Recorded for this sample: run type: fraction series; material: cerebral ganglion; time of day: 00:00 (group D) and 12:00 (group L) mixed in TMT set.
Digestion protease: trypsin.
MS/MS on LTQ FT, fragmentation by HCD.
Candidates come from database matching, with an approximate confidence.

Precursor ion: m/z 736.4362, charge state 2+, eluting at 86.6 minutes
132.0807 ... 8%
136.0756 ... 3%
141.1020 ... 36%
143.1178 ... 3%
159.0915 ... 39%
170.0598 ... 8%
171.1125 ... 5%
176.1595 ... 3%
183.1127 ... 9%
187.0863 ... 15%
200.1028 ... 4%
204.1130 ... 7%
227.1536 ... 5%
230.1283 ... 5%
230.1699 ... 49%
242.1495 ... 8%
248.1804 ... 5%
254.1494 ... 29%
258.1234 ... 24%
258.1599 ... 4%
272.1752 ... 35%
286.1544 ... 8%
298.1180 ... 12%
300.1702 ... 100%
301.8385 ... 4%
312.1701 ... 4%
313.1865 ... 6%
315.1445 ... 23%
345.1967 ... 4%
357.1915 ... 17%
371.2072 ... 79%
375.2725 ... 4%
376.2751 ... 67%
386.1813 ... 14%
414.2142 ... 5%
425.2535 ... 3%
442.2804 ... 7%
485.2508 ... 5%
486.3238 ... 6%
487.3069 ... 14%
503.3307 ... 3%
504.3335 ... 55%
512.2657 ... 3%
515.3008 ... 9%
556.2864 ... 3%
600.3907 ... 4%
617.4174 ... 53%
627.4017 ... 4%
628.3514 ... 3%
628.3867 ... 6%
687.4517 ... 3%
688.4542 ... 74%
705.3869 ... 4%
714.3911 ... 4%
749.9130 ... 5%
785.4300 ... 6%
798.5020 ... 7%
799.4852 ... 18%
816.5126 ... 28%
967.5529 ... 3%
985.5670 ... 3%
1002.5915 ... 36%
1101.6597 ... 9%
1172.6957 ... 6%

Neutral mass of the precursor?
A neutral mass of 1470.858 Da follows from (m/z − 1.00728) × 2.

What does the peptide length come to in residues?
Residues: 10.

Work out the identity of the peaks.
  376.2751 y1
  504.3335 y2
  617.4174 y3
  688.4542 y4
  816.5126 y5
  1002.5915 y6
  1101.6597 y7
  1172.6957 y8
  300.1702 b2
  371.2072 b3
  486.3238 y2-H2O
  487.3069 y2-NH3
  600.3907 y3-NH3
  799.4852 y5-NH3
  985.5670 y6-NH3
  272.1752 a2
  143.1178 int. AV-CO
  171.1125 int. AV
  200.1028 int. QA
  230.1283 int. WA-CO
  242.1495 int. LQ
  258.1234 int. WA
  258.1599 int. VW-CO
  286.1544 int. VW
  313.1865 int. QAL
  315.1445 int. WQ
  357.1915 int. WAV
  386.1813 int. WQA
  414.2142 int. VWQ
  485.2508 int. AVWQ
  159.0915 Imm-W
  230.1699 intact tag

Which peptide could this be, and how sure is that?
IWAVWQALQK[TMT6plex]
Confidence: very strong, 99%

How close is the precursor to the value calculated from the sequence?
Against the calculated m/z of 736.4348, the error is +1.9 ppm.

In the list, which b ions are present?
b2 and b3.